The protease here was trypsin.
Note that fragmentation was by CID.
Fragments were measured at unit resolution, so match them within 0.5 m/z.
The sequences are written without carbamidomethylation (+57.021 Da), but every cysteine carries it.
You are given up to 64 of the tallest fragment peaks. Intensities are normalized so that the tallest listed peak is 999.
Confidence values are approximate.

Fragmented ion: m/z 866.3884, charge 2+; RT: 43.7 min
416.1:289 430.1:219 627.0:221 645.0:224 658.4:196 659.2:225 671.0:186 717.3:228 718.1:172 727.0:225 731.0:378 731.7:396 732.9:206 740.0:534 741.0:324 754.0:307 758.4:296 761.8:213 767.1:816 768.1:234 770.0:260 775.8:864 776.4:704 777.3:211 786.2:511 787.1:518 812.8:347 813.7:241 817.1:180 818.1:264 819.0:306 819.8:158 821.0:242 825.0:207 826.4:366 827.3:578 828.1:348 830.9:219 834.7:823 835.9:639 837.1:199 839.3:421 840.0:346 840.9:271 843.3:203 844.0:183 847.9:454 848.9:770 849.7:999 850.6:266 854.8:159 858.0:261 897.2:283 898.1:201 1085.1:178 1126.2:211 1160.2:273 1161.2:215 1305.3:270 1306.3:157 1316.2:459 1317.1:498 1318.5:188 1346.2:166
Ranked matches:
#1 YM[+15.9949]HGAATSPEVGVYAY	doubtful
Precursor neutral mass: 1730.762 Da
Peak identities: y3 at 416.1, b3-H2O at 430.1